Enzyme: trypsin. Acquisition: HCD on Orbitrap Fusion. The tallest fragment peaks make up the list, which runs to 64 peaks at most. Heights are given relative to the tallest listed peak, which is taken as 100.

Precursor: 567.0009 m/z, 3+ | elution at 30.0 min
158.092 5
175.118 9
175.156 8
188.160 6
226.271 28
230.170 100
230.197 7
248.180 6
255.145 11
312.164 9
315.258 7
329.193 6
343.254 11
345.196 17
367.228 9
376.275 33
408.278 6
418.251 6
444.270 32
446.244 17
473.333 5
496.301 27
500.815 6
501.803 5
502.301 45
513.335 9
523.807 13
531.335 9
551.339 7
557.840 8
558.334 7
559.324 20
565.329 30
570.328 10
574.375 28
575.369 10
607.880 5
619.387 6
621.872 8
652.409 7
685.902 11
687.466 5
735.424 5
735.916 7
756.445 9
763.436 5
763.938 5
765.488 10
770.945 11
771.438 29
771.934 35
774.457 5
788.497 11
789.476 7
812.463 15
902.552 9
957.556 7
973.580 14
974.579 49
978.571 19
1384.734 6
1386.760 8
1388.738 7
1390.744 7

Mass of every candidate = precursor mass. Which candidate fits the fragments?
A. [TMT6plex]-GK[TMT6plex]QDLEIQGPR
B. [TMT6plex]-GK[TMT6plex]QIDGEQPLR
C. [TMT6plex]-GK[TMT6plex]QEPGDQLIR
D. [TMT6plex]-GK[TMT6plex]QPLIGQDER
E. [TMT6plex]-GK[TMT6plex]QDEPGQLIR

A. Matched b and y fragment ions: 9 for A, 2 for B, 1 for C, 1 for D and 3 for E.

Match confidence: 0.98
Assignments:
m/z 158.092: y1-17
m/z 175.118: y1
m/z 230.170: intact tag
m/z 255.145: y2-17
m/z 312.164: y3-17
m/z 329.193: y3
m/z 444.270: b4(2+)
m/z 500.815: b5(2+)
m/z 565.329: b6(2+)
m/z 570.328: y5
m/z 621.872: b7(2+)
m/z 685.902: b8(2+)
m/z 812.463: y7